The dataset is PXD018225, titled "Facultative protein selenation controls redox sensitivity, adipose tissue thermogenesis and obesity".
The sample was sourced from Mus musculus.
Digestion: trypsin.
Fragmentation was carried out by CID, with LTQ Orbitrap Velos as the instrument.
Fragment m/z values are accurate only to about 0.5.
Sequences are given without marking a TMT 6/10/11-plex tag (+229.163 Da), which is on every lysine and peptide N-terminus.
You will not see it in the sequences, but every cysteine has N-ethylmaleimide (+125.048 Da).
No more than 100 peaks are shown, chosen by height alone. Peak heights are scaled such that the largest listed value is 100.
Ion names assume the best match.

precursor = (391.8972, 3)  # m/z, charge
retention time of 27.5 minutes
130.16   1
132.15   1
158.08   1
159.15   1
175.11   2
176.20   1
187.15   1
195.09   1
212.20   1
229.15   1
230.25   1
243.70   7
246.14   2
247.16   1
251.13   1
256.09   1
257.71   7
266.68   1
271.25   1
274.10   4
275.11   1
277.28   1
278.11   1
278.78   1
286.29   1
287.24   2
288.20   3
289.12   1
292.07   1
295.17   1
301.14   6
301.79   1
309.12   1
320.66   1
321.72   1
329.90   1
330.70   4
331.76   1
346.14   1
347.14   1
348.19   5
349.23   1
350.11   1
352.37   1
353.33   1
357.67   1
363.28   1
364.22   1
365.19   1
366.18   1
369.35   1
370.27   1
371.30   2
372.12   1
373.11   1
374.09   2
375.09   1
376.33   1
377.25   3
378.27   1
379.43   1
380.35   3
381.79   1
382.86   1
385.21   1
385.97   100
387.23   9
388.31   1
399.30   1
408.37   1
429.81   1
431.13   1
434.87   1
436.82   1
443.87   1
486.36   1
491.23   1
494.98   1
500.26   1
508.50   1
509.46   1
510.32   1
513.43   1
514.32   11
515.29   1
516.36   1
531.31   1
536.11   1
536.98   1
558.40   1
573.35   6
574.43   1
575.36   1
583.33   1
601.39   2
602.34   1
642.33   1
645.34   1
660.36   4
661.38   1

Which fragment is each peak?
y2 288.20; y3 387.23; y4++ 287.24; y5 660.36; y5++ 330.70; b1 377.25; b2 514.32; b2++ 257.71; b3++ 301.14; precursor-H2O+++ 385.97; b1 isotope 378.27; y3 isotope 388.31; b2 isotope 515.29; y5 isotope 661.38

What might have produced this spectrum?
* FHSWVLR (0.98)

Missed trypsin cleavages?
None present.